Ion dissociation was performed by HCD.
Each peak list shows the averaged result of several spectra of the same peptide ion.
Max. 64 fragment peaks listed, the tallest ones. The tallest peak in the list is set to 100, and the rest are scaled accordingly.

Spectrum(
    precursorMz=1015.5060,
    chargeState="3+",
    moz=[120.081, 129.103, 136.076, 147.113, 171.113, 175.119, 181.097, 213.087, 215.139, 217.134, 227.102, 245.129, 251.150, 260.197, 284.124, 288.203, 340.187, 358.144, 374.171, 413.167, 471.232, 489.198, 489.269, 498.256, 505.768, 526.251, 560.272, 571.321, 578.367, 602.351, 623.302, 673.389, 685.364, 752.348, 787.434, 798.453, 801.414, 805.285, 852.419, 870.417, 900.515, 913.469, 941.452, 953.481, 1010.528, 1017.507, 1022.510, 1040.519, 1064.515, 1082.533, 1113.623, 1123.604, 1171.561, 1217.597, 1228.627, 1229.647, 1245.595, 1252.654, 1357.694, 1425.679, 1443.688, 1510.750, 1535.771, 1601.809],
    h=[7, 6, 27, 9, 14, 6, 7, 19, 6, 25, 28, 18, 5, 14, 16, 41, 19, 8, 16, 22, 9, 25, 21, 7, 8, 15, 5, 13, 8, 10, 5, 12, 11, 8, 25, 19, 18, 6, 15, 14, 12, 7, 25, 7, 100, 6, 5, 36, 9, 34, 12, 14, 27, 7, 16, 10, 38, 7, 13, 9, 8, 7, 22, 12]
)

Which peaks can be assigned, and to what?
147.11	y1 +K
260.20	y2 +L
489.27	y4 +ND
602.35	y5 +I
673.39	y6 +A
787.43	y7 +N
900.52	y8 +L
1113.62	y10 +VN
1357.69	y12 +ED
1601.81	y14 +PF
801.41	y14(2+)
215.14	b2 +IT
578.37	b5 +ILH
953.48	b8 +C(cam)NT
1082.53	b9 +E
1245.60	b10 +Y
623.30	b10(2+)
1443.69	b12 +PT
129.10	y1-H2O
1064.52	b9-H2O
1425.68	b12-H2O
1217.60	a10
374.17	PFE internal
489.20	PFED internal
120.08	Imm-F
136.08	Imm-Y

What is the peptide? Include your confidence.
ITILHC(cam)NTEYPTPFEDVNLNAINDLK (confident, 99%)

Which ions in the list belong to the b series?
b2, b5, b8, b9, b10 and b12.

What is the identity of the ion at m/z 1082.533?
The m/z 1082.533 peak is b9, meaning the first 9 residues (ITILHCNTE), charge 1+.

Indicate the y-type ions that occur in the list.
y1, y2, y4, y5, y6, y7, y8, y10, y12 and y14.